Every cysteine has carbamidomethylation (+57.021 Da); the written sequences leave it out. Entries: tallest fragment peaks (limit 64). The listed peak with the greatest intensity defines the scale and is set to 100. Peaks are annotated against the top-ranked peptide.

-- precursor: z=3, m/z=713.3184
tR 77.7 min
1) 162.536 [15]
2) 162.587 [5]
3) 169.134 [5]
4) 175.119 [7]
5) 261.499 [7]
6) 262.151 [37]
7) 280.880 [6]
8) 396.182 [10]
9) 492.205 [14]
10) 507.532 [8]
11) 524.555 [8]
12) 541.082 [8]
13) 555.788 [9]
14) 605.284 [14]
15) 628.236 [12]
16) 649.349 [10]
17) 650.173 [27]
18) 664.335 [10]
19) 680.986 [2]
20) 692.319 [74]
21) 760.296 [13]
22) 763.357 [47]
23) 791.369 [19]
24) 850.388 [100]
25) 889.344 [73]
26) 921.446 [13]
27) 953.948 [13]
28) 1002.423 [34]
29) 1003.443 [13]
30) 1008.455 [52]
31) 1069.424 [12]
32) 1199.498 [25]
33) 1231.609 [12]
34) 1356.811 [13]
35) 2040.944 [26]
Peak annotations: 850.388 is y8 | 692.319 is y6 | 889.344 is b7 | 1008.455 is y10 | 763.357 is y7 | 262.151 is y2 | 1002.423 is b8 | 1199.498 is b10-H2O | 791.369 is b7-H3PO4 | 605.284 is y5 | 492.205 is y4 | 760.296 is b6 | 396.182 is b7-H3PO4++ | 175.119 is y1
Possible sequences:
#1 IHVS[Phospho]DQELQSASASIDDSR, 0.99
Modifications: phosphorylation on S4; Elemental formula: C83H137N26O38P; Error: +0.4 ppm; Intensity explained: 69%; Observed mass: 2136.933 Da

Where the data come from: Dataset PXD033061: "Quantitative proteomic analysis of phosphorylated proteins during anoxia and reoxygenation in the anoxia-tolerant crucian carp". Sample species: Carassius carassius. Conditions of this sample: material: brain; extract: phosphopeptides (TiO2 enrichment). Peptides were produced with trypsin as the protease. The spectra were recorded on Q Exactive.